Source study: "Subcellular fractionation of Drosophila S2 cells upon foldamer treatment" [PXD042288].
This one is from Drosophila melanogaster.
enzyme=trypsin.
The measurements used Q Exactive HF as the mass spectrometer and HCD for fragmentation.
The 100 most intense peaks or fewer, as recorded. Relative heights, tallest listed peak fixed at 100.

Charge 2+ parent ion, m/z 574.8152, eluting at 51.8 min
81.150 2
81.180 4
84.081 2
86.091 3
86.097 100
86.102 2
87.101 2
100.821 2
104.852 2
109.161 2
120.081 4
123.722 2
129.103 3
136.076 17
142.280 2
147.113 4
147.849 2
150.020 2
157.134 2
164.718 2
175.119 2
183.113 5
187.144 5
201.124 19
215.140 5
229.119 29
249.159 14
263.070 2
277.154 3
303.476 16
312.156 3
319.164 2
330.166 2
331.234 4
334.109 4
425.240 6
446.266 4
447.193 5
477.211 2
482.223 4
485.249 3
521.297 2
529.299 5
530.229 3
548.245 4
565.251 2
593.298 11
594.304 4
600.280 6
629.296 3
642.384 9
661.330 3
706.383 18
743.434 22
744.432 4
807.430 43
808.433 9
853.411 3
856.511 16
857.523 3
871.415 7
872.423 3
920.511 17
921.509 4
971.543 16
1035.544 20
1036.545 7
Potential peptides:
  IDITIM[+15.9949]DALK (firm)
PTMs: oxidation on M6
Calculated mass: 1147.6159 Da
Precursor error: -0.0 ppm
Matched intensity: 76%
Protein: threonine--tRNA ligase (ThrRS, Q8MRL7)
Position in protein: 570-579
Protein's organism: Drosophila melanogaster
Annotated peaks:
ion	m/z
y1	147.113
y3	331.234
y4	446.266
y5	593.298
y6	706.383
y7	807.430
y8	920.511
y9	1035.544
b2	229.119
y1-H2O	129.103
y5-CH4SO	529.299
y6-CH4SO	642.384
y7-CH4SO	743.434
y8-CH4SO	856.511
y9-CH4SO	971.543
b4-H2O	425.240
b8-H2O	871.415
a2	201.124
int IT-CO	187.144
int IT	215.140
int M[+15.9949]D	263.070
int DIT-H2O	312.156
int DIT	330.166
int M[+15.9949]DA	334.109
int IM[+15.9949]DA	447.193
imm. K-NH3	84.081
imm. L/I	86.097
imm. L/I isotope	87.101
y5 isotope	594.304
y7-CH4SO isotope	744.432
y7 isotope	808.433
b8-H2O isotope	872.423
y8 isotope	921.509
y9 isotope	1036.545